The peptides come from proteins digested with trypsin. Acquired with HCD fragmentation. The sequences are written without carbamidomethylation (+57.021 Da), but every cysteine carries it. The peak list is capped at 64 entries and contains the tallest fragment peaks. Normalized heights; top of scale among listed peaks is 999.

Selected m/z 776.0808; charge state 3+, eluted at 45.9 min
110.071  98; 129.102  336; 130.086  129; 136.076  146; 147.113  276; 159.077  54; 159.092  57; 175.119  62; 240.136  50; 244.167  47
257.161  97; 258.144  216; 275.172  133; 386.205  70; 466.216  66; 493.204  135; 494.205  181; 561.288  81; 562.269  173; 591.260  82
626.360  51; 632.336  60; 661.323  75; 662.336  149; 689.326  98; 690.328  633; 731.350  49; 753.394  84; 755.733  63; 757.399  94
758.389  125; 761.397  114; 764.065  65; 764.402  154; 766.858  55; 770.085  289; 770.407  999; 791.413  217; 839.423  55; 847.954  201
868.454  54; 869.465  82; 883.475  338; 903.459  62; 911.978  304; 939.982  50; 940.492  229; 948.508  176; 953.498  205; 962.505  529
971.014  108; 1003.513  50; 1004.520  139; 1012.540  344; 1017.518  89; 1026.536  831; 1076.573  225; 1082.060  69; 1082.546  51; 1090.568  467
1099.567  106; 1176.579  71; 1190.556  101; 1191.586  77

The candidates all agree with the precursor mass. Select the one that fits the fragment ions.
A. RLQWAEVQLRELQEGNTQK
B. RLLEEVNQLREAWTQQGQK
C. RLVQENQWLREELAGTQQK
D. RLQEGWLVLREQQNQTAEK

Answer: C
Matched b and y fragment ions: 5 for A, 5 for B, 14 for C and 6 for D.

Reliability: confident
Fragment ions: y1 (147.113) | y2 (275.172) | y5 (561.288) | y6 (632.336) | y9 (1003.513) | b5 (626.360) | b7 (868.454) | b12^2 (791.413) | b13^2 (847.954) | b14^2 (883.475) | b15^2 (911.978) | b16^2 (962.505) | b17^2 (1026.536) | b18^2 (1090.568) | y1-H2O (129.102) | y1-NH3 (130.086) | y2-H2O (257.161) | y2-NH3 (258.144) | y3-NH3 (386.205) | y18-H2O^2 (1076.573) | b13-NH3^2 (839.423) | b15-NH3^2 (903.459) | b16-H2O^2 (953.498) | b17-H2O^2 (1017.518) | b18-NH3^2 (1082.060) | precursor-H2O^3 (770.085) | precursor-NH3^3 (770.407) | GT internal (159.077) | imm(W) (159.092)